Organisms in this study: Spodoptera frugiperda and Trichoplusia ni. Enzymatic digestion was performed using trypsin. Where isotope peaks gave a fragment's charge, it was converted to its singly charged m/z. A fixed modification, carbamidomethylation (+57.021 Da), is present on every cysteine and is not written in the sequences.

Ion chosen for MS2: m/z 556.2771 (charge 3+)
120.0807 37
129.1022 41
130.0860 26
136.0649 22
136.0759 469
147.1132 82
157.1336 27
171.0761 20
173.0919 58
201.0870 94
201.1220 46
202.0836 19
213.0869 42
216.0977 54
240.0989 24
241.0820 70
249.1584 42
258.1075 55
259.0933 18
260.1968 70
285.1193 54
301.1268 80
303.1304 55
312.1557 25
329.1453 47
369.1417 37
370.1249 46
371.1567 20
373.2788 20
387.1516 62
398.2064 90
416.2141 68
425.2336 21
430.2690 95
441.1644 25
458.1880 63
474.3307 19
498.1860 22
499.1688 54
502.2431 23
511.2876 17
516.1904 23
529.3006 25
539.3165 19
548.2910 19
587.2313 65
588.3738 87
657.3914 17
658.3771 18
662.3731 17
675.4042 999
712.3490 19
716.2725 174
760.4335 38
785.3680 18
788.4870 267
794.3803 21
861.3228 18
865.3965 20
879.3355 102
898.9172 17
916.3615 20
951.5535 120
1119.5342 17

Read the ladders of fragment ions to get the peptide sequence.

Converting the precursor at m/z 556.2771 (3+) to neutral mass gives 1665.809 Da.

y ions read from the C-terminal end; the starting point is water plus a proton (19.018):
y1 147.1132: +128.0954 = K
y2 260.1968: +113.0836 = L/I
y3 373.2788: +113.0820 = L/I
y4 474.3307: +101.0519 = T
y5 588.3738: +114.0431 = N
y6 675.4042: +87.0304 = S
y7 788.4870: +113.0828 = L/I
y8 951.5535: +163.0665 = Y
Last y -> MH+ (whole peptide): 715.26 = a stretch that the mass alone does not identify

Starting from a proton (1.007), the b series reads from the N-terminus:
b2 201.0870: +200.0797 = a mass that would fit A + E
b3 329.1453: +128.0583 = Q
b4 458.1880: +129.0427 = E
b5 587.2313: +129.0433 = E
b6 716.2725: +129.0412 = E
b7 879.3355: +163.0630 = Y

Sequence with mass gaps: [gap 200.0797]QEEEYLSNTLLK. Any L could be I.

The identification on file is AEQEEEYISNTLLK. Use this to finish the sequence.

200.0797 = AE (calculated 200.080)
Peptide mass: 1665.810 Da (calculated).

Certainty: 99%
Peak labels: 129.10 is y1-H2O, 130.09 is y1-NH3, 136.08 is immonium Y, 147.11 is y1, 173.09 is a2, 201.09 is b2, 201.12 is int. IS, 202.08 is int. SN, 216.10 is int. NT, 240.10 is int. EQ-H2O, 241.08 is int. EE-H2O, 258.11 is int. EQ, 259.09 is int. EE, 260.20 is y2, 285.12 is int. SNT-H2O, 303.13 is int. SNT, 329.15 is b3, 369.14 is int. EQE-H2O, 373.28 is y3, 387.15 is int. EQE, 416.21 is int. ISNT, 441.16 is b4-NH3, 458.19 is b4, 474.33 is y4, 516.19 is int. EQEE, 587.23 is b5, 588.37 is y5, 657.39 is y6-H2O, 658.38 is y6-NH3, 675.40 is y6, 716.27 is b6, 788.49 is y7, 861.32 is b7-H2O, 879.34 is b7, 951.55 is y8